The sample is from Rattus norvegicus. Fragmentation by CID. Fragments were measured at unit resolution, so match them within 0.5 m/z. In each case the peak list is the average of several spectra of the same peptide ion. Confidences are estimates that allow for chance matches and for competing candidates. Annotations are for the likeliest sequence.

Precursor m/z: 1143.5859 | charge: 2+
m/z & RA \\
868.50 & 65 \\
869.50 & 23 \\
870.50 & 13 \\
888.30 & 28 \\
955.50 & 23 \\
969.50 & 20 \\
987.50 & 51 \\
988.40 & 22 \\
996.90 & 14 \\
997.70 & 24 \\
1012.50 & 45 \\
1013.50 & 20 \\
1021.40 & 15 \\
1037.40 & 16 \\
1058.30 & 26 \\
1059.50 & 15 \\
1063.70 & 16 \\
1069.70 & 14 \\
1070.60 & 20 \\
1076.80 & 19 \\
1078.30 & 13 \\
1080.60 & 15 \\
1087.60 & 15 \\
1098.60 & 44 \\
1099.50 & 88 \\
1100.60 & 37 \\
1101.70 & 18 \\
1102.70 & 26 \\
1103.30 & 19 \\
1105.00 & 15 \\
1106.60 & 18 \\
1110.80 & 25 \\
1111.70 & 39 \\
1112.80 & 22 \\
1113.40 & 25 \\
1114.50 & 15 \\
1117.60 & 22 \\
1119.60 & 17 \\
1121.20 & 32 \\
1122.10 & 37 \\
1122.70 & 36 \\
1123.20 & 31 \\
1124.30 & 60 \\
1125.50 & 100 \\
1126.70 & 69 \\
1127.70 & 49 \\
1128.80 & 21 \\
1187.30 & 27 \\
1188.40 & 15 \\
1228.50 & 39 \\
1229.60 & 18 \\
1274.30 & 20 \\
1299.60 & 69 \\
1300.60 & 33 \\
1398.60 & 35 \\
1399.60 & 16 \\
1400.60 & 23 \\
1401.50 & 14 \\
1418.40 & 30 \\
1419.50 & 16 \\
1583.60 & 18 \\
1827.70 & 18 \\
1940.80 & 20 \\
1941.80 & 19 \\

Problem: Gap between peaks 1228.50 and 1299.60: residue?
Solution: Observed difference: 71.10. Matching residue: alanine (A). Residue mass: 71.04.

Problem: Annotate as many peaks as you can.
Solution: 868.50 -> y8; 955.50 -> y9 +S; 1012.50 -> y10 +G; 1099.50 -> y11 +S; 1228.50 -> y12 +E; 1299.60 -> y13 +A; 1398.60 -> y14 +V; 1583.60 -> y16 +GQ; 1037.40 -> y20++; 888.30 -> b8; 987.50 -> b9 +V; 1058.30 -> b10 +A; 1187.30 -> b11 +E; 1274.30 -> b12 +S; 1418.40 -> b14 +GS; 1940.80 -> b19; 969.50 -> b9-H2O; 1400.60 -> b14-H2O; 1827.70 -> b18 or y18; 869.50 -> y8 isotope; 988.40 -> b9 isotope; 1013.50 -> y10 isotope; 1059.50 -> b10 isotope; 1100.60 -> y11 isotope; 1188.40 -> b11 isotope; 1229.60 -> y12 isotope; 1300.60 -> y13 isotope; 1399.60 -> y14 isotope; 1419.50 -> b14 isotope; 1941.80 -> b19 isotope

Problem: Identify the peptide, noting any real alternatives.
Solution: VLVM[Oxidation]DEGQVAESGSPAQLLAQK
Match confidence: 99%